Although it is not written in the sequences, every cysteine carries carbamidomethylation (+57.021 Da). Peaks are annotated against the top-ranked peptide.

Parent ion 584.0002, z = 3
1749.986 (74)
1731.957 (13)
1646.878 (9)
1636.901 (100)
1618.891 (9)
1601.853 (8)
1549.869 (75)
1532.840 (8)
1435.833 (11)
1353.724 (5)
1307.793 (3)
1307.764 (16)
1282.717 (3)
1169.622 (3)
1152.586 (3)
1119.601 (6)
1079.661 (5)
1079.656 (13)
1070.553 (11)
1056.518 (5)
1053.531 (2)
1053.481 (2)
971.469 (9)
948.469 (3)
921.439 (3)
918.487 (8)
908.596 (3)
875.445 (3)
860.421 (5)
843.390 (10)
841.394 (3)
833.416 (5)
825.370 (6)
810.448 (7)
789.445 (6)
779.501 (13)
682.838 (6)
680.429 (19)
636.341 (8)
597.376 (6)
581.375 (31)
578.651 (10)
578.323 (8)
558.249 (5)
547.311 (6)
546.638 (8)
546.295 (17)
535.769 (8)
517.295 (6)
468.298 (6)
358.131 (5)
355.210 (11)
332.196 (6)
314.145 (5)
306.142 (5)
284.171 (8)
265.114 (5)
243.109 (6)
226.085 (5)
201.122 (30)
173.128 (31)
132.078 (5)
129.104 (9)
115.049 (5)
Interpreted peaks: y2 +HK at 284.171; y3 +A at 355.210; y4 +I at 468.298; y5 +I at 581.375; y7 +VV at 779.501; y10 +GDK at 1079.656; y12 +DL at 1307.764; y13 +Q at 1435.833; y14 +N at 1549.869; y14 3+ at 517.295; y15 +S at 1636.901; b2 +LS at 201.122; b5 +NQD at 558.249; b8 +LGD at 843.390; b9 +K at 971.469; b10 +V at 1070.553; b10 2+ at 535.769; b11 +V at 1169.622; b12 +I at 1282.717; y14-NH3 at 1532.840; y15-H2O at 1618.891; y15-NH3 2+ at 810.448; b8-H2O at 825.370; b10-NH3 at 1053.531; b11-NH3 at 1152.586; a2 at 173.128; prec-NH3 3+ at 578.323; prec at 1749.986; internal NQ at 243.109
Best candidate: LSNQDLGDKVVIIAHK
Estimated confidence: near certain, 99%
Alternative assignments: none in contention
Calculated mass: 1748.9785 Da
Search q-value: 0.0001
Stretches of unproven order: G7-D8, H15-K16

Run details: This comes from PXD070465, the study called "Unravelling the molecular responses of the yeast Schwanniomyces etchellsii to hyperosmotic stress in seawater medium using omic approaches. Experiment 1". Sample details: organism: Schwanniomyces etchellsii; strain: CECT 11406; material: yeast cells. Proteins were subjected to digestion with trypsin. These spectra were measured on TripleTOF 6600+.